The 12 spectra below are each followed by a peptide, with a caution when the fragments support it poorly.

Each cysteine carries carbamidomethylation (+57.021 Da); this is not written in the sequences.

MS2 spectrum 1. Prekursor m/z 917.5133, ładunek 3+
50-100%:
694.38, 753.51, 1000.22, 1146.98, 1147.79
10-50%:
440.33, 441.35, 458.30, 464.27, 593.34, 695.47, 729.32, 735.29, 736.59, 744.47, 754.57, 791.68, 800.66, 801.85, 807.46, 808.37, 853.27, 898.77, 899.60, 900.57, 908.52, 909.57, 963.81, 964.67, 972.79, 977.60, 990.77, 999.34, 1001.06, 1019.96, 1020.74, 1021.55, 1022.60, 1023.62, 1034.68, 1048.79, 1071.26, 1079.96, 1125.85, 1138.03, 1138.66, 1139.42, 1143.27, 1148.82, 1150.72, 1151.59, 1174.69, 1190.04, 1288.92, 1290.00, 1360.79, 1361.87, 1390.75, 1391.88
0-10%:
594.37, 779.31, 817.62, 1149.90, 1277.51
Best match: SLGSLPVVPLALENPIELTLTEW(+3.99)VR [probable]
Modifications: oxidation to kynurenine on W23
Calculated mass: 2749.5266 Da
Precursor mass error: -3.1 ppm
Cleavages seen: 13 of 24
Precursor neutral mass: 2749.518 Da
Assignments:
- b5-H2O, 440.33
- b5, 458.30
- y3, 464.27
- y4, 593.34
- y4 iso1, 594.37
- y5, 694.38
- y5 iso1, 695.47
- b15^2, 744.47
- b8, 753.51
- b8 iso1, 754.57
- y6, 807.46
- y6 iso1, 808.37
- y7, 908.52
- y7 iso1, 909.57
- b19^2, 972.79
- y17^2, 999.34
- b11, 1034.68
- b21^2, 1079.96
- y20^2, 1146.98
- b12, 1147.79
- b12 iso1, 1148.82
- y9, 1150.72
- b24^2, 1288.92
- y11, 1360.79
- b14, 1390.75

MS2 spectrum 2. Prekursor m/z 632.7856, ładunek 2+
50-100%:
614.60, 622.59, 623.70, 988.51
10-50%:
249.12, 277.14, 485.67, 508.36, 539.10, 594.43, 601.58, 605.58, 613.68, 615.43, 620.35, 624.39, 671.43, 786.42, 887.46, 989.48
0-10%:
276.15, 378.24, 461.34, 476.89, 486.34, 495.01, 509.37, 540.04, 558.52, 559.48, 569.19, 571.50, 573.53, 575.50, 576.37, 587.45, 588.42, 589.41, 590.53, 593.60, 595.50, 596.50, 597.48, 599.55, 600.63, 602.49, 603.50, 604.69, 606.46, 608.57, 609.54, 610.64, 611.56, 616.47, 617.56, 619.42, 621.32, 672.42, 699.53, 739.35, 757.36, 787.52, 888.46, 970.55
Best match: FQ(+0.98)TTDYPTYK [confident]
Modifications: deamidation on Q2
Calculated mass: 1263.5659 Da
Precursor mass error: -7.3 ppm
Cleavages seen: 5 of 9
Precursor neutral mass: 1263.557 Da
Assignments:
- a2, 249.12
- b2, 277.14
- b3, 378.24
- b4-H2O, 461.34
- y4, 508.36
- y4 iso1, 509.37
- b5-H2O, 576.37
- b5, 594.43
- b5 iso1, 595.50
- parent-H2O^2, 623.70
- y5, 671.43
- y5 iso1, 672.42
- b6-H2O, 739.35
- b6, 757.36
- y6, 786.42
- y6 iso1, 787.52
- y7, 887.46
- y7 iso1, 888.46
- y8-H2O, 970.55
- y8, 988.51
- y8 iso1, 989.48

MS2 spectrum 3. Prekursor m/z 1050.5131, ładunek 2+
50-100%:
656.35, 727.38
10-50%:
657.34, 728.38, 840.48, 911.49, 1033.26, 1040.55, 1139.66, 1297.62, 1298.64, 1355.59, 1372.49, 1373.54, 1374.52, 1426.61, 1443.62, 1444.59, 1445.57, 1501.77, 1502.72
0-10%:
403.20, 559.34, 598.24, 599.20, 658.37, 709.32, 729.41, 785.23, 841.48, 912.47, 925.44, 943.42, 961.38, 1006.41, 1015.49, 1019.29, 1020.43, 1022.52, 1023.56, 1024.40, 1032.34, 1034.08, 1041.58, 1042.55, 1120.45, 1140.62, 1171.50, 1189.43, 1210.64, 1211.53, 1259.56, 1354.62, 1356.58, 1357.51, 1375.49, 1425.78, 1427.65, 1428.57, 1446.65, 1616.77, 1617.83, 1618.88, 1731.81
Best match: GPVDNDGFSAVEAIAPGVIDR picked at isotope +1 [possible]
Precursor neutral mass: 2099.012 Da (M+1 peak)
Assignments:
- y3, 403.20
- y5, 559.34
- b6, 598.24
- y6, 656.35
- y6 iso1, 657.34
- y7-H2O, 709.32
- y7, 727.38
- y7 iso1, 728.38
- b8-NH3, 785.23
- y8, 840.48
- y8 iso1, 841.48
- y9, 911.49
- y9 iso1, 912.47
- b10-NH3, 943.42
- y10-H2O, 1022.52
- y10-NH3, 1023.56
- y10, 1040.55
- y10 iso1, 1041.58
- y11, 1139.66
- y11 iso1, 1140.62
- b12-NH3, 1171.50
- y12, 1210.64
- y12 iso1, 1211.53
- b13, 1259.56
- y13, 1297.62
- y13 iso1, 1298.64
- b14-H2O, 1354.62
- b14-NH3, 1355.59
- b14-NH3 iso1, 1356.58
- b14, 1372.49
- b15-NH3, 1426.61
- b15-NH3 iso1, 1427.65
- b15, 1443.62
- y14, 1444.59
- y14 iso1, 1445.57
- y15, 1501.77
- y15 iso1, 1502.72
- y16, 1616.77
- y16 iso1, 1617.83

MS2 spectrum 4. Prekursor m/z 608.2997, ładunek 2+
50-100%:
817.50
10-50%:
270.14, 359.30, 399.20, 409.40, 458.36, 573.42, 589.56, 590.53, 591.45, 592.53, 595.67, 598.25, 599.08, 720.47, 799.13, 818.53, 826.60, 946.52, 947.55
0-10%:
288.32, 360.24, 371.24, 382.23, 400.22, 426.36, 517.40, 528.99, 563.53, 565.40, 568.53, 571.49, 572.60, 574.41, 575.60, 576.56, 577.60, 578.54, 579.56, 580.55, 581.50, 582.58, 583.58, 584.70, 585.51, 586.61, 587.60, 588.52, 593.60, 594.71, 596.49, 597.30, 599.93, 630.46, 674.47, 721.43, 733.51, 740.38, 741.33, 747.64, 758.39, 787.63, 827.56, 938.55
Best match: (+26.02)-ENEPFDVALR [probable]
Modifications: an acetaldehyde adduct on the N-terminus
Calculated mass: 1214.5932 Da
Precursor mass error: -6.8 ppm
Cleavages seen: 7 of 9
Precursor neutral mass: 1214.585 Da
Assignments:
- b2, 270.14
- y2, 288.32
- y3, 359.30
- y3 iso1, 360.24
- a3, 371.24
- b3-NH3, 382.23
- b3, 399.20
- b3 iso1, 400.22
- y7^2, 409.40
- y4, 458.36
- y5, 573.42
- y6, 720.47
- y6 iso1, 721.43
- b6-H2O, 740.38
- b6-NH3, 741.33
- b6, 758.39
- y7, 817.50
- y7 iso1, 818.53
- y8, 946.52
- y8 iso1, 947.55

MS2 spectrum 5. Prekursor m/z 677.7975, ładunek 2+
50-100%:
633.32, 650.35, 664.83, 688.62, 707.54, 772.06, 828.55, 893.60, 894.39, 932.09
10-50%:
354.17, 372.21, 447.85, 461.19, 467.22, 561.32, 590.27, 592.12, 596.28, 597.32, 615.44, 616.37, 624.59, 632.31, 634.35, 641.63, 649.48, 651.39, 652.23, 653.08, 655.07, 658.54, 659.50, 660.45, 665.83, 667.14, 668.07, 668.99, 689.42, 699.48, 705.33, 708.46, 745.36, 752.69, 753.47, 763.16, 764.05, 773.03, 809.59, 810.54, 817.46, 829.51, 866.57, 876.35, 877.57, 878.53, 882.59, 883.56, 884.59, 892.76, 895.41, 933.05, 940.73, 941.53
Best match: ATSFNELMNQQ(+0.98)A [unlikely]; alternatively ATSFNELMN(+0.98)QQA [unlikely]; alternatively ATSFNELMNQ(+0.98)QA [unlikely]
Precursor neutral mass: 1353.580 Da
Assignments (first sequence):
- y4, 461.19
- y5, 592.12
- b6-H2O, 632.31
- b6, 650.35
- b6 iso1, 651.39
- y6, 705.33
- b7-H2O, 745.36
- b8-H2O, 876.35
- b8, 894.39
- b8 iso1, 895.41

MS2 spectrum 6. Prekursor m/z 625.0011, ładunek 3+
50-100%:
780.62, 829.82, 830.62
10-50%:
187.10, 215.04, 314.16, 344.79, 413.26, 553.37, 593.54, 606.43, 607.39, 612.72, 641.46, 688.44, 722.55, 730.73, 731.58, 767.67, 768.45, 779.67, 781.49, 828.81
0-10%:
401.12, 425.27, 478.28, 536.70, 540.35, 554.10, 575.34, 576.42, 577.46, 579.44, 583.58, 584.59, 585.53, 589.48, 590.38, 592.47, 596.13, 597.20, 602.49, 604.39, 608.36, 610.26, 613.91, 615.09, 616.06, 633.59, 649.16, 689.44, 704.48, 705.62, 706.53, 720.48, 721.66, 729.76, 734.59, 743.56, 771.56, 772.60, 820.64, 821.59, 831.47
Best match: DVVVYP(+15.99)HM(+15.99)VIPLFVGR [possible]; alternatively DVVVYPH(+15.99)M(+15.99)VIPLFVGR [unlikely]; alternatively DVVVYP(+15.99)H(+15.99)MVIPLFVGR [unlikely]
Precursor neutral mass: 1871.981 Da
Assignments (first sequence):
- a2, 187.10
- b2, 215.04
- b3, 314.16
- y6^2, 344.79
- b4, 413.26
- y4, 478.28
- b5, 576.42
- b10^2, 593.54
- y6, 688.44
- y13^2, 780.62
- y14^2, 829.82

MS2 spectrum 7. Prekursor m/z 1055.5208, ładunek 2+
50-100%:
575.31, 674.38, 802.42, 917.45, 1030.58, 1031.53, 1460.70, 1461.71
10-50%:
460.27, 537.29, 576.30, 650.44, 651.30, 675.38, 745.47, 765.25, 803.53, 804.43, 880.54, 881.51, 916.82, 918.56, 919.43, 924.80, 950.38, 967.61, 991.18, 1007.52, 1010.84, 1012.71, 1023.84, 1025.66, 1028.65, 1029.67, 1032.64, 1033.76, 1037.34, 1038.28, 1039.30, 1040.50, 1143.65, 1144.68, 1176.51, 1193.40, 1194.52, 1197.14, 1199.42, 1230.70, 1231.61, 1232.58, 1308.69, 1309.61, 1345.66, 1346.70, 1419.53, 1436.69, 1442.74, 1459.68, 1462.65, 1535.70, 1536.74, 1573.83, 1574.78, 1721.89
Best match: FNQFIN(+0.98)DSLLDGAVDALTR [probable]
Modifications: deamidation on N6
Calculated mass: 2109.0378 Da
Precursor mass error: -5.1 ppm
Cleavages seen: 13 of 18
Precursor neutral mass: 2109.027 Da
Assignments:
- y4, 460.27
- b4, 537.29
- y5, 575.31
- y5 iso1, 576.30
- b5, 650.44
- y6, 674.38
- y6 iso1, 675.38
- y7, 745.47
- b6, 765.25
- y8, 802.42
- y8 iso1, 803.53
- y9, 917.45
- y9 iso1, 918.56
- b8-NH3, 950.38
- y10, 1030.58
- y10 iso1, 1031.53
- y11, 1143.65
- b10-NH3, 1176.51
- y12, 1230.70
- y12 iso1, 1231.61
- b11, 1308.69
- b11 iso1, 1309.61
- y13, 1345.66
- b13, 1436.69
- y14-H2O, 1442.74
- y14, 1460.70
- y14 iso1, 1461.71
- b14, 1535.70
- b14 iso1, 1536.74
- y15, 1573.83
- y15 iso1, 1574.78
- b16, 1721.89

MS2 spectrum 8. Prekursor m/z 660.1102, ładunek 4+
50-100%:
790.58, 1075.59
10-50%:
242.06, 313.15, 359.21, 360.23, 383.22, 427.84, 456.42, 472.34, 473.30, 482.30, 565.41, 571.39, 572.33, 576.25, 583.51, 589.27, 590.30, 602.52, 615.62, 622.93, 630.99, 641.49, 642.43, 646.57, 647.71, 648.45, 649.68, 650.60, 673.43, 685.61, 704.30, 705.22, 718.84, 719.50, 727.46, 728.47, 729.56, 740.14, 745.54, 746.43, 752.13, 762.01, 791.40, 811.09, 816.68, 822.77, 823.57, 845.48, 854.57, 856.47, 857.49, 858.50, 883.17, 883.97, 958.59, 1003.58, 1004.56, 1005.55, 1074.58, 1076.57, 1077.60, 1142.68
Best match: VALVVTSTTGQGDLPDSIAPLFHGIK picked at isotope +1 [probable]
Modifications: none
Calculated mass: 2635.4221 Da
Cleavages seen: 8 of 25
Precursor neutral mass: 2636.412 Da (M+1 peak)
Assignments:
- b4, 383.22
- b5, 482.30
- b6-H2O, 565.41
- y17^3, 589.27
- b13^2, 615.62
- y18^3, 622.93
- y20^3, 685.61
- y13^2, 704.30
- y22^3, 752.13
- y14^2, 762.01
- y15^2, 790.58
- y16^2 or b9-H2O, 854.57
- y17^2, 883.17

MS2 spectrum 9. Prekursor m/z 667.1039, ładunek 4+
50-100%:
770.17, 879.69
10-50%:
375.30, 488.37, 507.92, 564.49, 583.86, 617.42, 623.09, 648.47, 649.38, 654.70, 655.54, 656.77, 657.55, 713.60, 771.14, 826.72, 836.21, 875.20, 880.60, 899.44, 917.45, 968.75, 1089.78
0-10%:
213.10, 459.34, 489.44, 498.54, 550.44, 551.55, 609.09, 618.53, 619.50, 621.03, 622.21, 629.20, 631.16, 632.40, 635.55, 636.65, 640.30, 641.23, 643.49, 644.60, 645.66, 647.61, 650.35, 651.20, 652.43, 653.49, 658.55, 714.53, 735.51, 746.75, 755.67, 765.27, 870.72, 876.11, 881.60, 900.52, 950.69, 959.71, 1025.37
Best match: (+42.01)-EEKPEFDPILLRPVDDLELTVR [possible]
Precursor neutral mass: 2664.386 Da
Assignments:
- y3, 375.30
- b7^2, 459.34
- y4, 488.37
- y4 iso1, 489.44
- b8^2, 507.92
- b9^2, 564.49
- y15^3, 583.86
- y5, 617.42
- y5 iso1, 618.53
- b10^2, 621.03
- y16^3, 622.21
- y12^2, 713.60
- b12^2, 755.67
- y13^2, 770.17
- y14^2, 826.72
- y15^2, 875.20
- b7-H2O, 899.44
- b7-H2O iso1, 900.52
- b7, 917.45
- b16-H2O^2, 959.71
- b16^2, 968.75
- b18^2, 1089.78

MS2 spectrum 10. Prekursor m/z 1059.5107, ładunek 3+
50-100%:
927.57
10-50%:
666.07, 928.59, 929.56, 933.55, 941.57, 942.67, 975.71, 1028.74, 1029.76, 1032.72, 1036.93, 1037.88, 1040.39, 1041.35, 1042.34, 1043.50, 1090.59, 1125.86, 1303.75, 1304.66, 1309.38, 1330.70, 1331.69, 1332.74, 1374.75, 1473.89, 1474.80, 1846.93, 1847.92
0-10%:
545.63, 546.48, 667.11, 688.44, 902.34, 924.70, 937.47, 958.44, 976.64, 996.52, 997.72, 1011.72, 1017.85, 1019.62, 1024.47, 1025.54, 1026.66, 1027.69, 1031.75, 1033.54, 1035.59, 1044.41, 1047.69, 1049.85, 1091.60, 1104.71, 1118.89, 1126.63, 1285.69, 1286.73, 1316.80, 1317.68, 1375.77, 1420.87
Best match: VAAGAGASNYINTIAVEDEPE(+14.02)YPGNLELER [unlikely]; alternatively VAAGAGASNYINTIAVEDEPEYPGNLE(+14.02)LER [unlikely]; alternatively VAAGAGASNYINTIAVEDEPEYPGNLELE(+14.02)R [unlikely]
Precursor neutral mass: 3175.510 Da
Assignments (first sequence):
- y11^2, 666.07
- y15^2, 902.34
- y8, 927.57
- y8 iso1, 928.59
- y16^2, 937.47
- b11-NH3, 958.44
- y9, 1090.59
- y9 iso1, 1091.60
- b22^2, 1125.86
- b14-H2O, 1285.69
- b14-NH3, 1286.73
- b14, 1303.75
- b14 iso1, 1304.66
- y11, 1330.70
- y11 iso1, 1331.69
- b15, 1374.75
- b16, 1473.89
- b16 iso1, 1474.80
- b19, 1846.93
- b19 iso1, 1847.92

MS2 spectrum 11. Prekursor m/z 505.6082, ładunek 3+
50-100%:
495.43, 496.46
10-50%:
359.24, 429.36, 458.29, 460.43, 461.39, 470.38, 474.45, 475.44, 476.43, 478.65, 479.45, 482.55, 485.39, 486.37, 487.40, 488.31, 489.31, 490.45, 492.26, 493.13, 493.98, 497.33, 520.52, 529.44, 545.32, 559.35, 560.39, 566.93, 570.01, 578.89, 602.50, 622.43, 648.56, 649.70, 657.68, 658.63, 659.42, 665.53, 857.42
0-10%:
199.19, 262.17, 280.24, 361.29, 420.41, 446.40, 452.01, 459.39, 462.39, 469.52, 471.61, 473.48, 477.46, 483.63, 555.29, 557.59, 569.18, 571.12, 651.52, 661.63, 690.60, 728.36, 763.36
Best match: VVLASN(+0.98)GSQVTVSPR [likely]; alternatively VVLASNGSQ(+0.98)VTVSPR [unlikely]
Precursor neutral mass: 1513.803 Da
Assignments (first sequence):
- b2, 199.19
- y3, 359.24
- b9^2, 429.36
- y4, 458.29
- y4 iso1, 459.39
- b5, 470.38
- b10^2, 478.65
- b11^2, 529.44
- y5, 559.35
- y5 iso1, 560.39
- y11^2, 566.93
- b12-H2O^2, 570.01
- b12^2, 578.89
- y12^2, 602.50
- b13^2, 622.43
- y6 or y13^2, 658.63
- b14-H2O^2, 661.63
- b9, 857.42

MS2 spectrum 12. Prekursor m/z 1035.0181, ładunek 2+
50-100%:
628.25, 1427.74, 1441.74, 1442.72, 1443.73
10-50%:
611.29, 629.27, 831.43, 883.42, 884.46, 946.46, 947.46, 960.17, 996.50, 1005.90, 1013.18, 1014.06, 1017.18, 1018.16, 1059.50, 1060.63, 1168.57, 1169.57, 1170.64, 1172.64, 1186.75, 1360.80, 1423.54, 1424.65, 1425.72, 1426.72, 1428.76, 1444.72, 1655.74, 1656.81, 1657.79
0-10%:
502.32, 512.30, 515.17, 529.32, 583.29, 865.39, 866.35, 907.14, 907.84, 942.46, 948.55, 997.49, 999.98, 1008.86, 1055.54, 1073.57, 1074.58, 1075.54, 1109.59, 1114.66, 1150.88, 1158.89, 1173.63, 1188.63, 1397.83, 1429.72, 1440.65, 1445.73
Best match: none found
Precursor neutral mass: 2068.022 Da

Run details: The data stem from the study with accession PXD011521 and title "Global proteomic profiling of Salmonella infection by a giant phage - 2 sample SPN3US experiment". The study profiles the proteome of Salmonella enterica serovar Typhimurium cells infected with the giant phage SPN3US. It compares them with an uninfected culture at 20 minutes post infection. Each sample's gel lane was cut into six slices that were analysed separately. The protease here was trypsin. Recorded on LTQ Orbitrap Velos. Fragment masses are of low resolution, good to about 0.5 m/z.